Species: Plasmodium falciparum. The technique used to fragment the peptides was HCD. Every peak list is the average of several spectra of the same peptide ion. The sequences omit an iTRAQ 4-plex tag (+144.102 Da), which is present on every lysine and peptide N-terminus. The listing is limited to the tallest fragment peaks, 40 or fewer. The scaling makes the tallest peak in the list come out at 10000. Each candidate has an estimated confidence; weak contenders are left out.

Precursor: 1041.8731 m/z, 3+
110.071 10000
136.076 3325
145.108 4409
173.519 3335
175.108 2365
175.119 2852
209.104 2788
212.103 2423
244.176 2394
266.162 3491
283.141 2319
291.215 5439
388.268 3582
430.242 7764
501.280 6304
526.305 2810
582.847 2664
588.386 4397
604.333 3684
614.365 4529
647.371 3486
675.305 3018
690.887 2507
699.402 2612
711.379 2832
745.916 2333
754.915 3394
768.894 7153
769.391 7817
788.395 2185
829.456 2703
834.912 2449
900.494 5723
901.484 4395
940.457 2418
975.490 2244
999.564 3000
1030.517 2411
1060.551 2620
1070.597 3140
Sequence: LTKDFSALESQLQDTQELLQEENR [very likely, 90%]
Molecular formula: C128[13C]6H219N35[15N]2O48; Explained intensity: 24%; Residues whose order the peaks leave open: L1-A7, L12-Q16, Q20-N23
Peak assignments:
110.071 10000 "unknown"
136.076 3325 "unknown"
145.108 4409 "intact tag"
173.519 3335 "unknown"
175.108 2365 "unknown"
175.119 2852 "y1+"
209.104 2788 "unknown"
212.103 2423 "unknown"
244.176 2394 "unknown"
266.162 3491 "unknown"
283.141 2319 "unknown"
291.215 5439 "unknown"
388.268 3582 "unknown"
430.242 7764 "unknown"
501.280 6304 "unknown"
526.305 2810 "b7++"
582.847 2664 "b8++"
588.386 4397 "unknown"
604.333 3684 "unknown"
614.365 4529 "unknown"
647.371 3486 "b9++"
675.305 3018 "y5+"
690.887 2507 "b10++"
699.402 2612 "unknown"
711.379 2832 "unknown"
745.916 2333 "b11-H2O++"
754.915 3394 "b11++"
768.894 7153 "unknown"
769.391 7817 "unknown"
788.395 2185 "y6+"
829.456 2703 "unknown"
834.912 2449 "unknown"
900.494 5723 "unknown"
901.484 4395 "y7+"
940.457 2418 "unknown"
975.490 2244 "unknown"
999.564 3000 "unknown"
1030.517 2411 "y8+"
1060.551 2620 "unknown"
1070.597 3140 "unknown"